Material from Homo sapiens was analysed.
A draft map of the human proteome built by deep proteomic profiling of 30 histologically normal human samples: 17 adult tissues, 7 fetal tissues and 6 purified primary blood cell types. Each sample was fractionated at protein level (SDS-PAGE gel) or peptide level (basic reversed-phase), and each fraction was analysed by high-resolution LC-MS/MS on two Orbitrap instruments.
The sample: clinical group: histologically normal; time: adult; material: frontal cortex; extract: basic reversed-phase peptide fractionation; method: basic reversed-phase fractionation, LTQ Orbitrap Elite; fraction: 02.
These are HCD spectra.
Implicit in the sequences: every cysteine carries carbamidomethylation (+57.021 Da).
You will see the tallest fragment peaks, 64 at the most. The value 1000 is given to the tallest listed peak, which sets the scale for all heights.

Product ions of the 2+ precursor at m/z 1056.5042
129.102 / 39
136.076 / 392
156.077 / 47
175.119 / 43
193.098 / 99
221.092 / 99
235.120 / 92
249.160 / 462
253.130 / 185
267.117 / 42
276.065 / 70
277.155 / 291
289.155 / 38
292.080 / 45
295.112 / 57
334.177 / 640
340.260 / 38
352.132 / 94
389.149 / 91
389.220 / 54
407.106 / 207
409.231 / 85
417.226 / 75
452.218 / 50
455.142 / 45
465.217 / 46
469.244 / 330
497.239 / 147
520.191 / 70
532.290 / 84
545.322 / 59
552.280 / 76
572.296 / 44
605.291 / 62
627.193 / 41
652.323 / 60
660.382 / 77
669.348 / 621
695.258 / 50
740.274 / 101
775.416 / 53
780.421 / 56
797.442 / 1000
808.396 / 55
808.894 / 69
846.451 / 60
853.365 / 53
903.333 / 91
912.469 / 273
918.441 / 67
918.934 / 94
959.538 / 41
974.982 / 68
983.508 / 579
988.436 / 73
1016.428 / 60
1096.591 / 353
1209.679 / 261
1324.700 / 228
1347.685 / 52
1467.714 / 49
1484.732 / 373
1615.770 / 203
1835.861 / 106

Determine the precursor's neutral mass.
2110.994 Da, calculated as (m/z − 1.00728) × 2.

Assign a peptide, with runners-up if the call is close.
YLGYMCDLLADKPYRPH
Match probability: 0.99

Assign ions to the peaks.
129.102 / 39 ?
136.076 / 392 imm. Y
156.077 / 47 y1
175.119 / 43 ?
193.098 / 99 int(GY-CO)
221.092 / 99 int(GY)
235.120 / 92 y2-H2O
249.160 / 462 a2
253.130 / 185 y2
267.117 / 42 int(YM-CO)
276.065 / 70 int(CD)
277.155 / 291 b2
289.155 / 38 ?
292.080 / 45 int(MC)
295.112 / 57 int(YM)
334.177 / 640 b3
340.260 / 38 ?
352.132 / 94 int(GYM)
389.149 / 91 int(CDL)
389.220 / 54 int(KPY)
407.106 / 207 int(MCD)
409.231 / 85 y3
417.226 / 75 int(PYR)
452.218 / 50 ?
455.142 / 45 int(YMC)
465.217 / 46 int(LGYM)
469.244 / 330 a4
497.239 / 147 b4
520.191 / 70 int(MCDL)
532.290 / 84 ?
545.322 / 59 int(KPYR)
552.280 / 76 ?
572.296 / 44 y4
605.291 / 62 ?
627.193 / 41 ?
652.323 / 60 y5-NH3
660.382 / 77 ?
669.348 / 621 y5
695.258 / 50 ?
740.274 / 101 ?
775.416 / 53 ?
780.421 / 56 y6-NH3
797.442 / 1000 y6
808.396 / 55 y13²⁺
808.894 / 69 y13²⁺ 13C
846.451 / 60 ?
853.365 / 53 ?
903.333 / 91 b7
912.469 / 273 y7
918.441 / 67 y15²⁺
918.934 / 94 ?
959.538 / 41 ?
974.982 / 68 y16²⁺
983.508 / 579 y8
988.436 / 73 ?
1016.428 / 60 b8
1096.591 / 353 y9
1209.679 / 261 y10
1324.700 / 228 y11
1347.685 / 52 ?
1467.714 / 49 y12-NH3
1484.732 / 373 y12
1615.770 / 203 y13
1835.861 / 106 y15

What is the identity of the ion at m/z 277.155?
At m/z 277.155 the ion is b2, which denotes the first 2 residues (YL), charge 1+.

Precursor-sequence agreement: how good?
That is an error of -1.4 ppm, since the calculated m/z is 1056.5057.

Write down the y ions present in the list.
y1, y2, y3, y4, y5, y6, y7, y8, y9, y10, y11, y12, y13, y15 and y16.

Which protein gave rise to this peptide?
Auxilin (DNAJC6, O75061), residues 211 to 227.